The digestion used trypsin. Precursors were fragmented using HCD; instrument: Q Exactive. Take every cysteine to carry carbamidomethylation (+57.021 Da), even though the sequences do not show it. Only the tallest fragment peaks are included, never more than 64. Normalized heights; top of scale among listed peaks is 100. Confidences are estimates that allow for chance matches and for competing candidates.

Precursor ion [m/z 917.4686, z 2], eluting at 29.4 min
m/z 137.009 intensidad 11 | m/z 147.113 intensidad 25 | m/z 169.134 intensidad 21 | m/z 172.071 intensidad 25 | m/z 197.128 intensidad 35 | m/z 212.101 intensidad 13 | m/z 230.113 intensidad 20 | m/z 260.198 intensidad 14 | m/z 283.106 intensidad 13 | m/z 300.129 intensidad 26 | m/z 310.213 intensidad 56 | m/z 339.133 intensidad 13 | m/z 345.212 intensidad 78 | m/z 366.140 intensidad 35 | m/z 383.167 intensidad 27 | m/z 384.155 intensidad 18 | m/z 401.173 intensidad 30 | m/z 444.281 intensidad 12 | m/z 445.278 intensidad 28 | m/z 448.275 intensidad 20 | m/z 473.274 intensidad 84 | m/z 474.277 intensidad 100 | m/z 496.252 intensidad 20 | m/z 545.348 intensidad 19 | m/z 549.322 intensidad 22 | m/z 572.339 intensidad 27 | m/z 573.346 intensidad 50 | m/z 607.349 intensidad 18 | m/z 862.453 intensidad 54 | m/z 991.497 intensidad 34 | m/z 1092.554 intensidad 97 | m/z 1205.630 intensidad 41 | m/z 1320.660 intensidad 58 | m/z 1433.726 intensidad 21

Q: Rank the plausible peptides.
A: GNQTLDITEGQQTSTIK [confident]

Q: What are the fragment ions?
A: y1 at 147.113 | b2 at 172.071 | int(QT-H2O) at 212.101 | int(QT) at 230.113 | y2 at 260.198 | b3-NH3 at 283.106 | b3 at 300.129 | b4-H2O at 383.167 | b4-NH3 at 384.155 | b4 at 401.173 | y4 at 448.275 | y9^2+ at 496.252 | y5 at 549.322 | y8 at 862.453 | y9 at 991.497 | y10 at 1092.554 | y11 at 1205.630 | y12 at 1320.660 | y13 at 1433.726

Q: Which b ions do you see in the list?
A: b2, b3 and b4.